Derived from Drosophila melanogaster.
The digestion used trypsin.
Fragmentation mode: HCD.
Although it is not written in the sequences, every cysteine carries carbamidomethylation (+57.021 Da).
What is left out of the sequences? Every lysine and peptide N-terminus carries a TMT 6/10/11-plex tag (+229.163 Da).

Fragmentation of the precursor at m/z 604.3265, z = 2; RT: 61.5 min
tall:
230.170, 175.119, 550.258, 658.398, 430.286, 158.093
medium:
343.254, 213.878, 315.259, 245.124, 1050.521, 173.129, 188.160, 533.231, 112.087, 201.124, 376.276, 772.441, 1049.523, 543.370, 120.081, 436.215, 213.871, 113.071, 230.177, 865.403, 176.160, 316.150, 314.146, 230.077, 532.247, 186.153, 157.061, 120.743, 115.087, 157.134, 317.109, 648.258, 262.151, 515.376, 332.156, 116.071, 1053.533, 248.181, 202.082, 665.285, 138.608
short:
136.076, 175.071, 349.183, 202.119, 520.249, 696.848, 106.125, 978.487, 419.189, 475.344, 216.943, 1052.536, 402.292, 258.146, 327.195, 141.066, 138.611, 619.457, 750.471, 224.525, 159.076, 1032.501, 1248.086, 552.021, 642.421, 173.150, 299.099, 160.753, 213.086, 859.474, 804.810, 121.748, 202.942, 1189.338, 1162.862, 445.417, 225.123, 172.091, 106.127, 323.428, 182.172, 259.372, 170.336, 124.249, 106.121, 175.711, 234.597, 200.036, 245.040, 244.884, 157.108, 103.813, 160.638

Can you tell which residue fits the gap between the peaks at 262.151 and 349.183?
The peaks are 87.032 apart, matching serine (S) with residue mass 87.032.

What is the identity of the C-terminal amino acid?
The residue is arginine (R).

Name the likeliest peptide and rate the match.
LSIDNSSSR 99%

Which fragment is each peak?
112.087 is imm(R-NH3), 157.108 is y1-H2O, 158.093 is y1-NH3, 175.119 is y1, 230.170 is tag ion, 245.124 is y2-NH3, 262.151 is y2, 299.099 is int(DNS-H2O), 315.259 is a1, 316.150 is int(SID), 317.109 is int(DNS), 332.156 is y3-NH3, 343.254 is b1, 349.183 is y3, 402.292 is a2, 419.189 is y4-NH3, 430.286 is b2, 436.215 is y4, 515.376 is a3, 532.247 is y5-H2O, 533.231 is y5-NH3, 543.370 is b3, 550.258 is y5, 648.258 is y6-NH3, 658.398 is b4, 665.285 is y6, 772.441 is b5, 859.474 is b6, 865.403 is y8